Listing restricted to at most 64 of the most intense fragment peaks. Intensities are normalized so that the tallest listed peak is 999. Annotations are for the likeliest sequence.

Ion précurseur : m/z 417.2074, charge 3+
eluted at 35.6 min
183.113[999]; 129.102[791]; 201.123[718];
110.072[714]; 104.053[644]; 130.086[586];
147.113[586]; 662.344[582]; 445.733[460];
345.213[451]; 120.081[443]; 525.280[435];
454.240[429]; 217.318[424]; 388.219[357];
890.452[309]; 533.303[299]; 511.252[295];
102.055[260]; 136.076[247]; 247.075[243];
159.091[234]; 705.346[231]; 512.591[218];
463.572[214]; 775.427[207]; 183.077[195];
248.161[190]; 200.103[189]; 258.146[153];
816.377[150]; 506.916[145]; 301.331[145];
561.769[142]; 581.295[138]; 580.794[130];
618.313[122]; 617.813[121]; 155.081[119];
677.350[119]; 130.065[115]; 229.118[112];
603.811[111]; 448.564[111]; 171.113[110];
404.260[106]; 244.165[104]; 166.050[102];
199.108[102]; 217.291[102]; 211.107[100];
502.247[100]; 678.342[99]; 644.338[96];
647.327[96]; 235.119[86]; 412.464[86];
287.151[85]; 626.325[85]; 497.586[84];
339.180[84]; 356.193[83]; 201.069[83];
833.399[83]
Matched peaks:
147.113 → y1
248.161 → y2
404.260 → y3
533.303 → y4
662.344 → y5
775.427 → y6
388.219 → y6++
890.452 → y7
445.733 → y7++
511.252 → y8++
229.118 → b2
129.102 → y1-H2O
130.086 → y1-NH3
258.146 → y4-H2O++
644.338 → y5-H2O
502.247 → y8-H2O++
211.107 → b2-H2O
102.055 → a1
201.123 → a2
104.053 → immonium M
Top candidate: EVMDLEERTK 99%
Mods: none
Elemental formula: C51H88N14O20S
Monoisotopic mass: 1248.6020 Da
Precursor error: -1.3 ppm
Explained intensity: 44%
Bond coverage: 8 of 9
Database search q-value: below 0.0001
From protein: Mitogen-activated protein kinase 8 (Mapk8, Q91Y86)
Stretches of unproven order: E1-V2

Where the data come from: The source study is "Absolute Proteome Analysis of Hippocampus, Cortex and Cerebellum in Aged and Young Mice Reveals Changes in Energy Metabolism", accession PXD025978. The sample material stems from Mus musculus. Sample details: strain: C57BL/10J; extract: SDS lysate, MED FASP LysC and trypsin digest. enzyme=trypsin. Measured on Q Exactive HF (HCD).